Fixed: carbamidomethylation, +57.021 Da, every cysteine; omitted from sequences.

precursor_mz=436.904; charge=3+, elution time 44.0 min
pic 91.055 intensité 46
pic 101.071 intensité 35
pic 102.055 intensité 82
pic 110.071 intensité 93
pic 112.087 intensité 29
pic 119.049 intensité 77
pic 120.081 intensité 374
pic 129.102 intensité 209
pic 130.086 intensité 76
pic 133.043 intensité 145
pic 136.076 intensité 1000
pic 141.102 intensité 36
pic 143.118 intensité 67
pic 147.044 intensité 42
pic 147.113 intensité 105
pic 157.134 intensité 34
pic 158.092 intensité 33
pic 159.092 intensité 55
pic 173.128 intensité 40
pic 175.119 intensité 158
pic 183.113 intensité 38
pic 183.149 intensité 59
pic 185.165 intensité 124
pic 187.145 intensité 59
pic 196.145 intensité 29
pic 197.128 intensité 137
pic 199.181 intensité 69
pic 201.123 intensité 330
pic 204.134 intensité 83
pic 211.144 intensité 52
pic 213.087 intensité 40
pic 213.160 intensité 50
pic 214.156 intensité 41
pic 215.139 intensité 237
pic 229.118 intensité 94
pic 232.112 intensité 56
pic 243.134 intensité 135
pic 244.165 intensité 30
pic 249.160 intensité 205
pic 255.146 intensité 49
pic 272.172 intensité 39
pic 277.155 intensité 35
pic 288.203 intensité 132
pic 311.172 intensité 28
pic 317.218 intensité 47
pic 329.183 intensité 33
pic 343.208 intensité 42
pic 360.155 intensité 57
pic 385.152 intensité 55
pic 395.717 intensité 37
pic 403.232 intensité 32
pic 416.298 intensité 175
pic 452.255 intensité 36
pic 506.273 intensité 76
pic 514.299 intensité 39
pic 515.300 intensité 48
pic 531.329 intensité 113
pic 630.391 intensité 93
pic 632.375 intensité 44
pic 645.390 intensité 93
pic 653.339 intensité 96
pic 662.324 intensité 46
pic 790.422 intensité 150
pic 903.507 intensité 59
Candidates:
- YLELCVDLRK	0.99
Modifications: only the fixed ones; Intensity explained: 41%; Backbone bonds with an ion: 7 of 9; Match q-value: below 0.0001; Protein: Eukaryotic translation initiation factor 3 subunit A (EIF3A, Q14152); Residues whose order the peaks leave open: Y1-L2, L8-R9
Ion assignments:
pic 91.055 intensité 46 ?
pic 101.071 intensité 35 ?
pic 102.055 intensité 82 immonium E
pic 110.071 intensité 93 ?
pic 112.087 intensité 29 immonium R-17
pic 119.049 intensité 77 ?
pic 120.081 intensité 374 ?
pic 129.102 intensité 209 y1-18
pic 130.086 intensité 76 y1-17
pic 133.043 intensité 145 immonium C(cam)
pic 136.076 intensité 1000 immonium Y
pic 141.102 intensité 36 ?
pic 143.118 intensité 67 ?
pic 147.044 intensité 42 ?
pic 147.113 intensité 105 y1
pic 157.134 intensité 34 ?
pic 158.092 intensité 33 ?
pic 159.092 intensité 55 ?
pic 173.128 intensité 40 ?
pic 175.119 intensité 158 ?
pic 183.113 intensité 38 ?
pic 183.149 intensité 59 ?
pic 185.165 intensité 124 ?
pic 187.145 intensité 59 ?
pic 196.145 intensité 29 ?
pic 197.128 intensité 137 ?
pic 199.181 intensité 69 ?
pic 201.123 intensité 330 ?
pic 204.134 intensité 83 ?
pic 211.144 intensité 52 ?
pic 213.087 intensité 40 ?
pic 213.160 intensité 50 ?
pic 214.156 intensité 41 ?
pic 215.139 intensité 237 ?
pic 229.118 intensité 94 ?
pic 232.112 intensité 56 ?
pic 243.134 intensité 135 ?
pic 244.165 intensité 30 ?
pic 249.160 intensité 205 a2
pic 255.146 intensité 49 ?
pic 272.172 intensité 39 ?
pic 277.155 intensité 35 b2
pic 288.203 intensité 132 ?
pic 311.172 intensité 28 ?
pic 317.218 intensité 47 ?
pic 329.183 intensité 33 ?
pic 343.208 intensité 42 ?
pic 360.155 intensité 57 ?
pic 385.152 intensité 55 ?
pic 395.717 intensité 37 y6^2
pic 403.232 intensité 32 ?
pic 416.298 intensité 175 y3
pic 452.255 intensité 36 y7^2
pic 506.273 intensité 76 ?
pic 514.299 intensité 39 y4-17
pic 515.300 intensité 48 ?
pic 531.329 intensité 113 y4
pic 630.391 intensité 93 y5
pic 632.375 intensité 44 ?
pic 645.390 intensité 93 ?
pic 653.339 intensité 96 ?
pic 662.324 intensité 46 ?
pic 790.422 intensité 150 y6
pic 903.507 intensité 59 y7

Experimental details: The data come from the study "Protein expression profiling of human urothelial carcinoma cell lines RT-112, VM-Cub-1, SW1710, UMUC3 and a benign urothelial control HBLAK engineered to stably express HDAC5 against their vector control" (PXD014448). The sample was obtained from Homo sapiens. The sample: strain: UM-UC-3; material: cultured cells; genotype: empty vector control; health: urothelial carcinoma; medium: DMEM GlutaMAX with 10% fetal calf serum. Peptides were generated by digestion with trypsin. Spectra were recorded on Q Exactive using HCD fragmentation.